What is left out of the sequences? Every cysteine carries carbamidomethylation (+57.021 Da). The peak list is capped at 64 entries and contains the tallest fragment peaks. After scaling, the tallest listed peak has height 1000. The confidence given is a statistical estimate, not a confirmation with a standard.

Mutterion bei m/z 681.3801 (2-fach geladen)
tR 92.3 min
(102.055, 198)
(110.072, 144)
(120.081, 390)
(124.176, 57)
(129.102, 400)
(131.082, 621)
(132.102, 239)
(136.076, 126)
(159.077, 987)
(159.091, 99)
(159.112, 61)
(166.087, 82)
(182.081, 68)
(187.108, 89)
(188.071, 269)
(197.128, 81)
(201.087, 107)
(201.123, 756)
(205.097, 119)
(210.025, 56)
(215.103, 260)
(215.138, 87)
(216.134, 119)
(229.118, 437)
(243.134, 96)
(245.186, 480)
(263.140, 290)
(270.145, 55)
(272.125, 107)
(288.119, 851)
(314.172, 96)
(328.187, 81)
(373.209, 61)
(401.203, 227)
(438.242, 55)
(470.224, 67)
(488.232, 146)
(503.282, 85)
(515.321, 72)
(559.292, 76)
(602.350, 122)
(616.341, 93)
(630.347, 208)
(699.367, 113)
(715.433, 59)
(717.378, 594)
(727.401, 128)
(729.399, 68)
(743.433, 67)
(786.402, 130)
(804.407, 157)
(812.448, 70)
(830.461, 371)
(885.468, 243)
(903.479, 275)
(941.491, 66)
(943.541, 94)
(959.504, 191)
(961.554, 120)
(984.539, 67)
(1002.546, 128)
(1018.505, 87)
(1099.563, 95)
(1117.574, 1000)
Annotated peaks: y1 at 132.102 | y2 at 245.186 | y9 at 961.554 | y11^2 at 602.350 | b2 at 159.077 | b3 at 288.119 | b4 at 401.203 | b5 at 488.232 | b7 at 717.378 | b8 at 804.407 | b9 at 903.479 | b10 at 1002.546 | b11 at 1117.574 | b11^2 at 559.292 | y9-H2O at 943.541 | b5-H2O at 470.224 | b7-H2O at 699.367 | b8-H2O at 786.402 | b9-H2O at 885.468 | b10-H2O at 984.539 | b11-H2O at 1099.563 | a2 at 131.082 | a4 at 373.209 | int SV-CO at 159.112 | int SV at 187.108 | int AE at 201.087 | int LS at 201.123 | int VD at 215.103 | int EL-CO at 215.138 | int SK at 216.134 | int DL at 229.118 | int EL at 243.134 | int AEL at 314.172 | int VDL at 328.187 | E immonium at 102.055
Proposed peptides:
  SAELSKTSVVDLL (99%)
Modifications: none
Chemical formula: C59H104N14O22
Error: +0.5 ppm
Intensity explained: 70%
Bonds covered: 10 of 12
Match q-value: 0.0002
Source protein: Reticulon-4 (RTN4, Q9NQC3)
Protein positions: 997-1009
Species: Homo sapiens
Observed mass: 1360.746 Da
Stretches of unproven order: S1-A2, K6-T7

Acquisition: Sample: Homo sapiens. Experimental condition: material: prefrontal cortex, sarkosyl-insoluble filament extract; clinical group: FTLD-TDP type C; extract: sarkosyl-insoluble, chymotrypsin digest; fraction: 3. Proteolysis: chymotrypsin. Acquisition details: instrument Q Exactive Plus, fragmentation HCD.